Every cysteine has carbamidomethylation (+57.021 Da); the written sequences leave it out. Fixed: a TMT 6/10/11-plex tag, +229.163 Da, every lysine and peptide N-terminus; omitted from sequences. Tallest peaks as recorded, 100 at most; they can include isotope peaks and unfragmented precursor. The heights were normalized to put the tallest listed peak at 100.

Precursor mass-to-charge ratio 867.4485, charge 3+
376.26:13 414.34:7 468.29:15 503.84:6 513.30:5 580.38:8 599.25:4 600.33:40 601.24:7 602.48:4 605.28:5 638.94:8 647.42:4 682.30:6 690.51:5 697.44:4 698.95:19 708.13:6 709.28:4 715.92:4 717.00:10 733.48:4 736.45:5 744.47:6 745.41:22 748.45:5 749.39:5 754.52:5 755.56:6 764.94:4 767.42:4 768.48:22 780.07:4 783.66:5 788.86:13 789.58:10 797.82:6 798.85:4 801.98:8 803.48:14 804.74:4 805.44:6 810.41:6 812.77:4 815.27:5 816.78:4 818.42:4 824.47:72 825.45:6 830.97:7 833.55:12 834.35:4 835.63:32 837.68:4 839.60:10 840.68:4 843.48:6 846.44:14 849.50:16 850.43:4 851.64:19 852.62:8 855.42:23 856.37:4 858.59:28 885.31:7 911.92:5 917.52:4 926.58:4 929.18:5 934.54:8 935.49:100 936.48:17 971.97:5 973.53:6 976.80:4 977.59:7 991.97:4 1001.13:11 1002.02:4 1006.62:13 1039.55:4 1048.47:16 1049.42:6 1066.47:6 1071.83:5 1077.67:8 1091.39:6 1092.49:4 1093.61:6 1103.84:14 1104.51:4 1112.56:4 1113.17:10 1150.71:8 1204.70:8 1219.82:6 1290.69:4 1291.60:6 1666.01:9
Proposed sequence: IAWPPPAEQGSSGSAPEEGFK (confidence 0.99)
Elemental formula: C112[13C]8H180N26[15N]2O36
Share of listed intensity explained: 48%
Backbone bonds with an ion: 13 of 20
Observed mass: 2599.324 Da
Residues the ladder does not order: I1-A2, A7-E8, Q9-G10, P16-E18
Labelled peaks:
935.49: y6
824.47: b15-H2O(2+)
600.33: b3
855.42: y15(2+)
745.41: b13-H2O(2+)
936.48: y6 13C
468.29: y6(2+)
846.44: y15-H2O(2+)
1006.62: y7
376.26: y1
788.86: b14-H2O(2+)
833.55: b15(2+)
1001.13: y18(2+)
1113.17: b20(2+)
717.00: b12-H2O(2+)
1666.01: b15
934.54: a7
1150.71: y9
580.38: y3
638.94: b10(2+)
601.24: b3 13C
414.34: b2
1093.61: y8
755.56: y13(2+)
754.52: b13(2+)
1039.55: b19(2+)
917.52: y6-H2O
697.44: b4

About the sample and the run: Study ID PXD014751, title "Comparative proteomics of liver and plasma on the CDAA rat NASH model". Material from Rattus norvegicus was analysed. Conditions of this sample: strain: Han Wistar (RjHan:WI); time: 12 weeks on diet; diet: CDAA and CSAA animals mixed in one TMT plex. The digest was prepared with trypsin. Which instrument and fragmentation? Orbitrap Fusion Lumos and CID. Expect fragment mass errors of up to 0.5 m/z.